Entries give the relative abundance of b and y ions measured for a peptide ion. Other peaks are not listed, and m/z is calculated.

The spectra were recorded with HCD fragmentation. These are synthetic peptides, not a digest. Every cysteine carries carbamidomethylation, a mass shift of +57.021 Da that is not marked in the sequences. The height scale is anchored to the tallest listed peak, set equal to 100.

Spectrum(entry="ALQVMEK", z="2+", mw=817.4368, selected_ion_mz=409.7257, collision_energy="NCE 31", ions=[(147.1128, 50, "y1"), (185.1284, 55, "b2"), (276.1554, 25, "y2"), (313.1870, 12, "b3"), (317.6651, 5, "y5^2"), (374.2071, 9, "y6^2"), (407.1959, 42, "y3"), (412.2554, 2, "b4"), (506.2643, 55, "y4"), (543.2960, 1, "b5"), (634.3229, 100, "y5"), (672.3385, 1, "b6"), (747.4069, 13, "y6")])

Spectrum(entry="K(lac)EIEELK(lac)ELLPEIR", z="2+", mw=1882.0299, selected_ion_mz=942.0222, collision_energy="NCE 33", ions=[(175.1190, 26, "y1"), (288.2030, 33, "y2"), (330.1660, 58, "b2"), (417.2456, 2, "y3"), (443.2500, 38, "b3"), (514.2984, 100, "y4"), (572.2926, 14, "b4"), (627.3824, 32, "y5"), (685.3767, 4, "b10^2"), (701.3352, 12, "b5"), (740.4665, 22, "y6"), (814.4193, 8, "b6"), (869.5091, 35, "y7"), (1014.5353, 5, "b7"), (1069.6252, 45, "y8"), (1143.5780, 4, "b8"), (1182.7092, 27, "y9"), (1256.6620, 2, "b9"), (1311.7518, 28, "y10"), (1440.7944, 34, "y11"), (1553.8785, 25, "y12"), (1682.9211, 4, "y13")])

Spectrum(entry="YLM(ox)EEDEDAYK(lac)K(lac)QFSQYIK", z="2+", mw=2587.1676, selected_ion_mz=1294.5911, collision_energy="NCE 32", ions=[(147.1128, 12, "y1"), (260.1969, 34, "y2"), (277.1547, 21, "b2"), (423.2602, 34, "y3"), (424.1901, 34, "b3"), (551.3188, 20, "y4"), (553.2327, 24, "b4"), (638.3508, 47, "y5"), (657.3586, 4, "y9^2"), (682.2753, 8, "b5"), (785.4192, 49, "y6"), (797.3022, 3, "b6"), (896.4436, 6, "y13^2"), (902.3851, 2, "b13^2"), (913.4778, 31, "y7"), (1018.4784, 22, "y15^2"), (1041.3717, 12, "b8"), (1112.4088, 11, "b9"), (1113.5939, 100, "y8"), (1275.4722, 12, "b10"), (1313.7100, 43, "y9"), (1476.7733, 35, "y10"), (1547.8104, 11, "y11"), (1662.8374, 16, "y12"), (1791.8800, 5, "y13")])

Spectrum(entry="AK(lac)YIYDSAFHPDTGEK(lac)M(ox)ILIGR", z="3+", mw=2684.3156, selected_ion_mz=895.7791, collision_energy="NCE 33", ions=[(175.1190, 8, "y1"), (232.1404, 12, "y2"), (272.1605, 100, "b2"), (345.2245, 6, "y3"), (435.2238, 51, "b3"), (458.3085, 7, "y4"), (548.3079, 4, "b4"), (571.3926, 4, "y5"), (709.3714, 6, "y12^2"), (711.3712, 1, "b5"), (718.4280, 2, "y6"), (777.9009, 9, "y13^2"), (851.4351, 2, "y14^2"), (886.9536, 3, "y15^2"), (918.5441, 4, "y7"), (930.4697, 10, "y16^2"), (987.9831, 5, "y17^2"), (1047.5867, 1, "y8"), (1069.5148, 18, "y18^2"), (1104.6082, 3, "y9"), (1126.0568, 14, "y19^2"), (1205.6559, 8, "y10"), (1207.5885, 20, "y20^2"), (1320.6827, 3, "y11"), (1417.7356, 54, "y12"), (1554.7944, 7, "y13"), (1701.8629, 2, "y14")])

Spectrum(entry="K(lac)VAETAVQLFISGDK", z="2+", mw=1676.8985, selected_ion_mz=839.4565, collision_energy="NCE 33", ions=[(147.1128, 8, "y1"), (262.1397, 5, "y2"), (300.1918, 72, "b2"), (319.1612, 15, "y3"), (371.2289, 59, "b3"), (386.2160, 1, "b7^2"), (390.2185, 2, "y7^2"), (406.1932, 67, "y4"), (450.2453, 1, "b8^2"), (500.2715, 12, "b4"), (519.2773, 38, "y5"), (601.3192, 3, "b5"), (654.3457, 6, "y12^2"), (666.3457, 52, "y6"), (672.3563, 6, "b6"), (771.4247, 5, "b7"), (779.4298, 32, "y7"), (899.4833, 1, "b8"), (907.4883, 38, "y8"), (1006.5568, 39, "y9"), (1012.5673, 2, "b9"), (1077.5939, 34, "y10"), (1159.6357, 4, "b10"), (1178.6416, 48, "y11"), (1307.6842, 32, "y12"), (1378.7213, 100, "y13"), (1477.7897, 10, "y14")])

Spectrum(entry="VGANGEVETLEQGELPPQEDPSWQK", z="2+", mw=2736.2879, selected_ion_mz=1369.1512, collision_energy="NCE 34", ions=[(528.2413, 10, "b6"), (548.2827, 10, "y4"), (645.3355, 73, "y5"), (1114.5164, 21, "y9"), (1211.5691, 100, "y10"), (1510.7173, 14, "y13")])

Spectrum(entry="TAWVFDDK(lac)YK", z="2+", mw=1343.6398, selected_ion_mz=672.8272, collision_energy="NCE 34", ions=[(147.1128, 5, "y1"), (173.0921, 17, "b2"), (310.1761, 11, "y2"), (359.1714, 28, "b3"), (458.2398, 5, "b4"), (510.2922, 16, "y3"), (518.2427, 1, "b8^2"), (586.7848, 1, "y8^2"), (605.3082, 1, "b5"), (625.3192, 21, "y4"), (740.3461, 22, "y5"), (887.4146, 100, "y6"), (986.4829, 57, "y7"), (1172.5623, 19, "y8"), (1243.5994, 2, "y9")])

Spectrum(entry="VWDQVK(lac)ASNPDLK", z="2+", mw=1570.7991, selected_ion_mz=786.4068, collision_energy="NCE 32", ions=[(147.1128, 52, "y1"), (260.1969, 50, "y2"), (286.1550, 66, "b2"), (375.2238, 7, "y3"), (401.1819, 29, "b3"), (414.7162, 2, "b6^2"), (472.2766, 78, "y4"), (472.7560, 3, "y8^2"), (522.2902, 6, "y9^2"), (529.2405, 23, "b4"), (586.3195, 28, "y5"), (599.2986, 6, "b10^2"), (628.3090, 19, "b5"), (656.8120, 2, "b11^2"), (673.3515, 49, "y6"), (713.3541, 100, "b12^2"), (744.3887, 70, "y7"), (944.5048, 98, "y8"), (1043.5731, 25, "y9"), (1171.6317, 15, "y10"), (1197.5898, 4, "b10"), (1286.6587, 55, "y11"), (1312.6168, 4, "b11"), (1425.7009, 10, "b12"), (1472.7380, 1, "y12")])

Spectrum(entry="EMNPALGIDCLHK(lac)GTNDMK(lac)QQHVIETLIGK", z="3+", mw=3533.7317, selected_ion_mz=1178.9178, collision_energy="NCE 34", ions=[(147.1128, 100, "y1"), (204.1343, 83, "y2"), (261.0904, 61, "b2"), (317.2183, 36, "y3"), (543.2231, 29, "b5"), (660.3926, 44, "y6"), (773.4767, 31, "y7"), (1137.6626, 30, "y10")])

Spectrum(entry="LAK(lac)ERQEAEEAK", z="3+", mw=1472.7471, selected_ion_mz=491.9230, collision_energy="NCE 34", ions=[(147.1128, 40, "y1"), (185.1284, 12, "b2"), (218.1499, 43, "y2"), (347.1925, 11, "y3"), (385.2445, 6, "b3"), (476.2351, 6, "y4"), (545.2622, 19, "y9^2"), (547.2722, 8, "y5"), (645.3203, 67, "y10^2"), (680.8388, 100, "y11^2")])

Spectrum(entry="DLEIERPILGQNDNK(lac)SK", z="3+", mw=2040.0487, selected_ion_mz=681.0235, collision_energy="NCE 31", ions=[(147.1128, 45, "y1"), (229.1183, 100, "b2"), (234.1448, 29, "y2"), (358.1609, 34, "b3"), (378.6980, 5, "b6^2"), (434.2609, 10, "y3"), (483.7664, 7, "b8^2"), (548.3038, 18, "y4"), (643.3409, 4, "y11^2"), (721.3915, 25, "y12^2"), (747.3834, 11, "b13^2"), (756.3887, 12, "b6"), (777.3737, 31, "y6"), (785.9128, 42, "y13^2"), (842.4548, 77, "y14^2"), (853.4414, 2, "b7"), (905.4323, 6, "y7"), (906.9761, 88, "y15^2"), (962.4537, 14, "y8"), (966.5255, 13, "b8"), (1075.5378, 6, "y9"), (1079.6095, 5, "b9"), (1136.6310, 4, "b10"), (1188.6219, 1, "y10"), (1285.6747, 1, "y11"), (1493.7594, 2, "b13"), (1683.9025, 2, "y14")])

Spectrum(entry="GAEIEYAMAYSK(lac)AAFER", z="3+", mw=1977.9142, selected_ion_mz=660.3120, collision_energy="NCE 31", ions=[(129.0659, 31, "b2"), (175.1190, 97, "y1"), (226.1186, 7, "y3^2"), (258.1085, 37, "b3"), (297.1557, 2, "y5^2"), (304.1616, 6, "y2"), (371.1925, 12, "b4"), (397.2138, 4, "y6^2"), (440.7298, 5, "y7^2"), (451.2299, 16, "y3"), (500.2351, 9, "b5"), (522.2615, 49, "y8^2"), (522.2671, 49, "y4"), (593.3042, 100, "y5"), (623.3002, 1, "y10^2"), (663.2985, 6, "b6"), (734.3356, 9, "b7"), (793.4203, 14, "y6"), (838.3873, 1, "b15^2"), (865.3760, 3, "b8"), (880.4523, 24, "y7"), (936.4131, 2, "b9"), (1043.5156, 40, "y8"), (1099.4764, 1, "b10"), (1114.5527, 6, "y9"), (1245.5933, 4, "y10"), (1316.6304, 3, "y11")])

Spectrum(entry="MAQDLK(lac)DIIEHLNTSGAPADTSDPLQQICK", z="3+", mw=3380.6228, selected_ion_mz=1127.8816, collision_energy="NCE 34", ions=[(147.1128, 26, "y1"), (203.0849, 50, "b2"), (331.1435, 62, "b3"), (380.1889, 45, "b6^2"), (446.1704, 100, "b4"), (494.2444, 13, "b8^2"), (559.2545, 42, "b5"), (740.3792, 11, "b12^2"), (759.3705, 27, "b6"), (800.8854, 10, "y15^2"), (874.3975, 31, "b7"), (894.9253, 7, "y17^2"), (955.4698, 10, "b17^2"), (987.4816, 23, "b8"), (1229.6083, 12, "b10"), (1353.6500, 9, "b25^2"), (1366.6671, 40, "b11"), (1479.7512, 17, "b12"), (1593.7941, 19, "b13"), (1600.7635, 9, "y15"), (1694.8418, 13, "b14"), (1909.9324, 26, "b17")])

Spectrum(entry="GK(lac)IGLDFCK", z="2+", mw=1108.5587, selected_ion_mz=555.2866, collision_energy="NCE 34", ions=[(147.1128, 12, "y1"), (258.1448, 100, "b2"), (371.2289, 7, "b3"), (428.2504, 3, "b4"), (739.3444, 9, "y6")])